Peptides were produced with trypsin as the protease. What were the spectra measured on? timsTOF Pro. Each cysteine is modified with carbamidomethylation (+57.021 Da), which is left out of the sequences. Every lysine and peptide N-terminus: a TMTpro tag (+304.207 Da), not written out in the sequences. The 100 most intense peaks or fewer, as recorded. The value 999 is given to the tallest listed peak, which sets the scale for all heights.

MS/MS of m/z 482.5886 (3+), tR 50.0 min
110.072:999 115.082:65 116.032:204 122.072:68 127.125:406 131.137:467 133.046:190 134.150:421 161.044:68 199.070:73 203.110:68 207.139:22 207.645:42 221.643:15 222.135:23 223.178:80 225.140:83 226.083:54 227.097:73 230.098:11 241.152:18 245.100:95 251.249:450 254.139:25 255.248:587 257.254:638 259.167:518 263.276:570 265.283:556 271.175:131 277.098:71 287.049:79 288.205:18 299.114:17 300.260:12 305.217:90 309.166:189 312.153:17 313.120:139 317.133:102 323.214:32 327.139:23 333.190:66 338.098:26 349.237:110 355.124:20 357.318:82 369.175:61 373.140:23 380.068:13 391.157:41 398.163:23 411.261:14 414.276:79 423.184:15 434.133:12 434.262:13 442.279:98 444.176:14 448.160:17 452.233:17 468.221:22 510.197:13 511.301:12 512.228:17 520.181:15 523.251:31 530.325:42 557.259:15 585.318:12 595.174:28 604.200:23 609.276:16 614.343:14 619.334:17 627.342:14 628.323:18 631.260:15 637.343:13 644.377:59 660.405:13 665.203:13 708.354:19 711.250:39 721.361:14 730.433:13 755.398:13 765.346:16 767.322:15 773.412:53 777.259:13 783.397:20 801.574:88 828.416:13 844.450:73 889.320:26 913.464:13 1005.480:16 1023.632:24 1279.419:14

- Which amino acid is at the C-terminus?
  Residue: arginine (R).

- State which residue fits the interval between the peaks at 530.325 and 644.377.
  Gap 114.052: asparagine (N), residue mass 114.043.

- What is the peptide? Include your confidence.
  HCAENEILR
Reliability: firm

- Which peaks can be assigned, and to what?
    110.072 Imm-H
  127.125 reporter ion
  131.137 reporter ion
  134.150 reporter ion
  221.643 b1++
  271.175 y2-NH3
  288.205 y2
  305.217 tag ion
  414.276 a1
  442.279 b1
  523.251 b6++
  530.325 y4
  627.342 y5-NH3
  644.377 y5
  755.398 y6-H2O
  773.412 y6
  844.450 y7

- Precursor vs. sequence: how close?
  By calculation the m/z is 482.5879, which means an error of +1.5 ppm.

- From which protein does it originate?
  Nicotinamide N-methyltransferase (Nnmt, G3I227), residues 32 to 40; it is shared, with other genes numbering 2.

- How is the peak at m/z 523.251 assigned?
  For m/z 523.251, the assignment is b6++: the first 6 residues (HCAENE), charge 2+.

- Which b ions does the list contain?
  b1 and b6.